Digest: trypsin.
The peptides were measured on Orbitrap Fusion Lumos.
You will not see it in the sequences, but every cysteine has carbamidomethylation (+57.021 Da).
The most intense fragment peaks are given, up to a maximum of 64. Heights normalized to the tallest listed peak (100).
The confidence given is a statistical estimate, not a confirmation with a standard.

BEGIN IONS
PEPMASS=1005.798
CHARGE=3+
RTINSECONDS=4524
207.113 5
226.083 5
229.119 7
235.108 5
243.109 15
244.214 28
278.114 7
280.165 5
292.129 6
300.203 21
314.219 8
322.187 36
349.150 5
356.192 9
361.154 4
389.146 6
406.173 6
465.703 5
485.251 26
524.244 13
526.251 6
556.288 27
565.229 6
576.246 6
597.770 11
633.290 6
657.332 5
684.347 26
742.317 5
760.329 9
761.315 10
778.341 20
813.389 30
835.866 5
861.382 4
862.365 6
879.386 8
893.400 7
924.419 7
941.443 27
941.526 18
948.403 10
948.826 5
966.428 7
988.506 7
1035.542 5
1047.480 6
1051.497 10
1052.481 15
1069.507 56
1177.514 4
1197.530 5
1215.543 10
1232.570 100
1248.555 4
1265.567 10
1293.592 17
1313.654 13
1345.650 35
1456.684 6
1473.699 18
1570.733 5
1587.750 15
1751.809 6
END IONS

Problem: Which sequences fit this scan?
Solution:
1) TTTNM[Oxidation]NVTSVEAYNQLYQQEQAYFR: 99%

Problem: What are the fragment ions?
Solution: internal-AY-CO (207.11); internal-VE (229.12); internal-AY (235.11); internal-NQ (243.11); internal-YN (278.11); internal-YQ (292.13); y2 (322.19); internal-AYN (349.15); internal-NQL (356.19); internal-M[Oxidation]NV (361.15); internal-YNQ (406.17); y3 (485.25); y8-H2O++ (526.25); y4 (556.29); b5 (565.23); y5 (684.35); b7-H2O (760.33); b7-NH3 (761.32); b7 (778.34); y6 (813.39); b8-H2O (861.38); b8-NH3 (862.37); b8 (879.39); y7-NH3 (924.42); y7 (941.44); b9-H2O (948.40); b9 (966.43); b10-H2O (1047.48); y8-H2O (1051.50); y8-NH3 (1052.48); y8 (1069.51); b11-NH3 (1177.51); y9-NH3 (1215.54); y9 (1232.57); b12 (1265.57); y10 (1345.65); y11-NH3 (1456.68); y11 (1473.70); y12-NH3 (1570.73); y12 (1587.75)

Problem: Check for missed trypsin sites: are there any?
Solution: There are none.

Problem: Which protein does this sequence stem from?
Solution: T-complex protein 1 subunit epsilon (EHI_155450, C4LW96), residues 257 to 281.